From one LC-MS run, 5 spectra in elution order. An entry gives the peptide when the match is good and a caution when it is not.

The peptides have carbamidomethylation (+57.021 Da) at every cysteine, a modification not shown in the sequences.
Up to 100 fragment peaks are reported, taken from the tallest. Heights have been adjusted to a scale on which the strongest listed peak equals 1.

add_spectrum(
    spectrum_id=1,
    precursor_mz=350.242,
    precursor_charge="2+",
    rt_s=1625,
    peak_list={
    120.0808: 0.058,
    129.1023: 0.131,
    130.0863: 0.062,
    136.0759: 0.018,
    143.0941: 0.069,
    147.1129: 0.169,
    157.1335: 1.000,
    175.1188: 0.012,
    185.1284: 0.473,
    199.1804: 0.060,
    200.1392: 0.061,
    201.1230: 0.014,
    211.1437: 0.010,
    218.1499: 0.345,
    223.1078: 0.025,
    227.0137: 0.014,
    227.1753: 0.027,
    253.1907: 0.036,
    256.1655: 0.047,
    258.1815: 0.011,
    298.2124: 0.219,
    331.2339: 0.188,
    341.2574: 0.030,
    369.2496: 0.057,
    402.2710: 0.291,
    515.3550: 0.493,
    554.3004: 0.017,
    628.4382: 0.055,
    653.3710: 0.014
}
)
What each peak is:
| m/z | ion |
|---|---|
| 157.1335 | a2 |
| 515.3550 | y5 |
| 185.1284 | b2 |
| 218.1499 | y2 |
| 402.2710 | y4 |
| 298.2124 | b3 |
| 331.2339 | y3 |
| 147.1129 | y1 |
| 129.1023 | y1-H2O |
| 130.0863 | y1-NH3 |
| 200.1392 | y2-H2O |
| 199.1804 | internal LL-CO |
| 369.2496 | b4 |
| 628.4382 | y6 |
| 256.1655 | internal ALA |
| 341.2574 | a4 |
| 227.1753 | internal LL |
| 201.1230 | y2-NH3 |
| 258.1815 | y5²⁺ |
Interpretation: ALLALAK
Chance of being right: 90%
Explained intensity: 93%; Cleavages seen: 6 of 6; Precursor neutral mass: 698.469 Da

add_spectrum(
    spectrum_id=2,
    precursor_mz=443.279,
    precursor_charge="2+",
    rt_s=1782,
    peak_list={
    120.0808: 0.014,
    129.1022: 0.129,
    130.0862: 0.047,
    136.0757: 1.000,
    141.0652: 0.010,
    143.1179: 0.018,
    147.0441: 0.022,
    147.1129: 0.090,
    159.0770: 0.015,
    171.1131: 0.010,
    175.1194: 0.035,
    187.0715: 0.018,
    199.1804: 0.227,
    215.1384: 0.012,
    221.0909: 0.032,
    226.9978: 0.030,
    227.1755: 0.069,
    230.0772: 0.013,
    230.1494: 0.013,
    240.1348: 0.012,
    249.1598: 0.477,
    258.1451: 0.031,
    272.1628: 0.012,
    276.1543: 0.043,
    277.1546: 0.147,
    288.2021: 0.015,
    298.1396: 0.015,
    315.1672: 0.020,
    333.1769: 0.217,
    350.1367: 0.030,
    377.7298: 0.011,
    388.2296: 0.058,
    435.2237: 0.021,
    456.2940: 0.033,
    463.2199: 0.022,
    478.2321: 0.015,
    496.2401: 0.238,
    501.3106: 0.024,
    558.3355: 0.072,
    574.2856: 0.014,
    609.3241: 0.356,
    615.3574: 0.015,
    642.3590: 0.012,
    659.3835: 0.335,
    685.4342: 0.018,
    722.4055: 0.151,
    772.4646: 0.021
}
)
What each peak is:
| m/z | ion |
|---|---|
| 659.3835 | y7 |
| 199.1804 | a2 |
| 558.3355 | y6 |
| 227.1755 | b2 |
| 388.2296 | y4 |
| 175.1194 | y1 |
| 501.3106 | y5 |
| 772.4646 | y8 |
| 272.1628 | internal ITG |
| 642.3590 | y7-NH3 |
| 377.7298 | y8-H2O²⁺ |
Interpretation: LITGLGVGR
Chance of being right: 95%
Explained intensity: 21%; Cleavages seen: 6 of 8; Taxon: Homo sapiens; Precursor neutral mass: 884.543 Da

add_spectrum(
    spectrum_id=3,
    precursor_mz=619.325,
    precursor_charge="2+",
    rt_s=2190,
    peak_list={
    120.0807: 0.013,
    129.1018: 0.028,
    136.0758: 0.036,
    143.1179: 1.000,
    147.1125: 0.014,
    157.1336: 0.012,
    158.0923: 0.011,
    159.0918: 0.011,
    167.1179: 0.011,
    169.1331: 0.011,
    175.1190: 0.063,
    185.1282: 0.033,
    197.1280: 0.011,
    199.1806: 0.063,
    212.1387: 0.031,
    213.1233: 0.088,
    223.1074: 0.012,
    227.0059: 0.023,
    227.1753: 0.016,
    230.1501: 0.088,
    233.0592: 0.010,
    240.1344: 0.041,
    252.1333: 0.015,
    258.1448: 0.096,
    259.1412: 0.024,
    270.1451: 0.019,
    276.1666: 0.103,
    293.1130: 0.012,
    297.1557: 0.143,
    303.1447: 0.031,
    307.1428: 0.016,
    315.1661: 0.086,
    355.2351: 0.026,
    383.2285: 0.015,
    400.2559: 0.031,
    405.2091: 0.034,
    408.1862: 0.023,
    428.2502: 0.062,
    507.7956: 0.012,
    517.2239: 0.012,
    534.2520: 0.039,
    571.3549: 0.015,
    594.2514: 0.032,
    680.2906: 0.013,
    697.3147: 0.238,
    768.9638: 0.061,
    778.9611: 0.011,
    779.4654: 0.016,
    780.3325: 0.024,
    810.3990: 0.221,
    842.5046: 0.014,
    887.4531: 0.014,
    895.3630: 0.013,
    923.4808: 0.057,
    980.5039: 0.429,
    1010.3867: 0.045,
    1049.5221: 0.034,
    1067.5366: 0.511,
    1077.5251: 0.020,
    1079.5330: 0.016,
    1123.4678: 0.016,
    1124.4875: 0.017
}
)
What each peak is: no assignments
Interpretation: none found
Precursor neutral mass: 1236.635 Da

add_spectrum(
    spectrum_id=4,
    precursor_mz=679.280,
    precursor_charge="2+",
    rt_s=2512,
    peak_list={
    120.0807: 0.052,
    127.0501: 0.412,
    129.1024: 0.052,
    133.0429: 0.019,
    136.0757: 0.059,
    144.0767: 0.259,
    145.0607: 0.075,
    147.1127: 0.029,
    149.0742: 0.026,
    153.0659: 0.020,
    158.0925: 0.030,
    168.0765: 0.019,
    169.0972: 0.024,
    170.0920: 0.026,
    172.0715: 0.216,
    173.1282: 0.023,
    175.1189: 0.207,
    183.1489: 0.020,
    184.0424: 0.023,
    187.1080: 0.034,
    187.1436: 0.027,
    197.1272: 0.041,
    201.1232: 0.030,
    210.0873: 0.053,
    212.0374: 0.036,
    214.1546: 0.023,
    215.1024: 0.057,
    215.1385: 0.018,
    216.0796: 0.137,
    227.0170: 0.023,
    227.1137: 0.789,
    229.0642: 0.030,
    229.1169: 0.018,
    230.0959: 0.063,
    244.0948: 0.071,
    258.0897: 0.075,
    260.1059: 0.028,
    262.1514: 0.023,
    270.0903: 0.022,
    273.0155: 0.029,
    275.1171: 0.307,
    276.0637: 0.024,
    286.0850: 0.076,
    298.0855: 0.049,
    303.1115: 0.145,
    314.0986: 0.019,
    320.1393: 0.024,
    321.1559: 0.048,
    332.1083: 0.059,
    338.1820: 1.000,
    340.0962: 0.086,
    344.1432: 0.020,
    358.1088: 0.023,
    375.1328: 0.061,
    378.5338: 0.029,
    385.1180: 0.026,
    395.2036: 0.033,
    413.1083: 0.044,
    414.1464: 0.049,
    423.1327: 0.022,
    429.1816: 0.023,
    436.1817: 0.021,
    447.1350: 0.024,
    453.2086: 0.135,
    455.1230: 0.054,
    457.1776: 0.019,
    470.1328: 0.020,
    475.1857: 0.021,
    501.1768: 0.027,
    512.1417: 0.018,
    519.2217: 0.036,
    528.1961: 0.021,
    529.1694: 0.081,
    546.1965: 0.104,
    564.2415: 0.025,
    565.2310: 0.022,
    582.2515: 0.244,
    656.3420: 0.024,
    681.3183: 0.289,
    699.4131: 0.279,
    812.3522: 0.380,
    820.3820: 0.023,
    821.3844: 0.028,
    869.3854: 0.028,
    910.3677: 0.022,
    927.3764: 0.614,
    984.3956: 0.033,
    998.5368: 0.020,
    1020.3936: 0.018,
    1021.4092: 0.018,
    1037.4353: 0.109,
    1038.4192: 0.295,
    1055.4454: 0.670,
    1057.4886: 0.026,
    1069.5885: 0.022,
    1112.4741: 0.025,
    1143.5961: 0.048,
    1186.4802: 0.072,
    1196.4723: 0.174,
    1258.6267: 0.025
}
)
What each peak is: no assignments
Interpretation: no confident match
Precursor neutral mass: 1356.545 Da

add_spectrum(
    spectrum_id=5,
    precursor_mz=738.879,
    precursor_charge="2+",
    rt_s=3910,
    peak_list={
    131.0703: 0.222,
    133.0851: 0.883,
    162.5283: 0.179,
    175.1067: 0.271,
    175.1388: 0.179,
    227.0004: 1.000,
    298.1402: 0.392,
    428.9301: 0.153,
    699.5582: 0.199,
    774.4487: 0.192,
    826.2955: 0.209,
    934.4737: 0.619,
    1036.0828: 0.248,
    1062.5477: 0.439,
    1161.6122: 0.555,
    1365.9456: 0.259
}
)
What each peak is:
| m/z | ion |
|---|---|
| 934.4737 | y7 |
| 1161.6122 | y9 |
| 1062.5477 | y8 |
| 298.1402 | b3-H2O |
| 774.4487 | y6 |
Interpretation: DSIVQCELLMLR
Chance of being right: 90%
Explained intensity: 37%; Cleavages seen: 4 of 11; Taxon: Homo sapiens; Precursor neutral mass: 1475.743 Da

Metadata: The analysed material came from Homo sapiens. Peptides were generated by digestion with trypsin. Spectra were recorded on Orbitrap Exploris 480 using HCD fragmentation.